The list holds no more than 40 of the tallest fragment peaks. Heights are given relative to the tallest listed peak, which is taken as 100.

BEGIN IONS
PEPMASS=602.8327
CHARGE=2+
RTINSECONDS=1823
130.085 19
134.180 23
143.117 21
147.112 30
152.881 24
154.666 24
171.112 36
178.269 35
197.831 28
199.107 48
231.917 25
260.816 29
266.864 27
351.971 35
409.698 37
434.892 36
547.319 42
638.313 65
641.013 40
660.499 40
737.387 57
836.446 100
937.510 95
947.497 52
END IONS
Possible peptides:
1. VAPTVVVDYNK (99%)
Mods: none
Theoretical neutral mass: 1203.6499 Da
Precursor error: +0.8 ppm
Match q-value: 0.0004
Neutral mass: 1203.651 Da
Order taken from the database: V1-A2, V7-N10
Fragment assignments:
- y1, 147.112
- y5, 638.313
- y6, 737.387
- y7, 836.446
- y8, 937.510
- b2, 171.112
- y1-NH3, 130.085
- a2, 143.117
- internal-PT, 199.107

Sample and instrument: The sample is from Staphylococcus aureus. The protease used was trypsin. MS used: Orbitrap Fusion Lumos.